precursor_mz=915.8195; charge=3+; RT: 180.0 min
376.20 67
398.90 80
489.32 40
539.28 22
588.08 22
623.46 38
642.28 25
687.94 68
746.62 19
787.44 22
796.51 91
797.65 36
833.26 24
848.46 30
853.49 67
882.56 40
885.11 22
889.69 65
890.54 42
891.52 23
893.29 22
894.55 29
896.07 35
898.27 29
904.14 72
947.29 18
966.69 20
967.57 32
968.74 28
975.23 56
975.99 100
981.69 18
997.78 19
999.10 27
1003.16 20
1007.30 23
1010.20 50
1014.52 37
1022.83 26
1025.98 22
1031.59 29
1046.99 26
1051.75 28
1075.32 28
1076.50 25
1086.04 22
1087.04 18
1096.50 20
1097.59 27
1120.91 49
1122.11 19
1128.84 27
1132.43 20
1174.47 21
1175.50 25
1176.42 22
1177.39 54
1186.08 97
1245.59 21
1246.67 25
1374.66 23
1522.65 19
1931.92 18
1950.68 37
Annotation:
mz,ion
376.20,y1 +K(tmt)
489.32,y2 +L
796.51,y5 +PPL
398.90,y5^2+
853.49,y6 +G
967.57,y7 +N
1096.50,y8 +E
1075.32,b8
1174.47,b9 +V
1245.59,b10 +A
623.46,b10^2+
1374.66,b11 +E
687.94,b11^2+
889.69,b14^2+ +FQE
947.29,b15^2+ +N
975.23,b16^2+ +G
1128.84,b19^2+ +PPL
1186.08,b20^2+ +L
1931.92,b16-H2O
966.69,b16-H2O^2+
797.65,y5 M+1
What it could be:
* (tmt)-QESDESGIVAEFQENGPPLLK(tmt): 0.99
PTMs: a TMT 6/10/11-plex tag on the N-terminus and a TMT 6/10/11-plex tag on K21 | Error: +3.4 ppm | Explained intensity: 42% | Cleavages seen: 10 of 20 | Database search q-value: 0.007 | Protein: Transcriptional activator Myb (MYB, P10242) | Species: Homo sapiens | Measured neutral mass: 2744.437 Da

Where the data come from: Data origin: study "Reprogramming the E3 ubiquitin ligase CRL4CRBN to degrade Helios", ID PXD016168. Organism: Homo sapiens. Experimental condition: run type: fraction series; strain: Jurkat; material: cells; health: T-cell acute lymphoblastic leukemia cell line; time: 4 hours; tmt channels: vehicle (DMSO) x3, ALV1 1 µM, ALV2 1 µM; fraction: 5. The protein sample was treated with trypsin for digestion. Fragmentation by CID; spectra measured on Orbitrap Fusion Lumos. Fragments were measured at unit resolution, so match them within 0.5 m/z.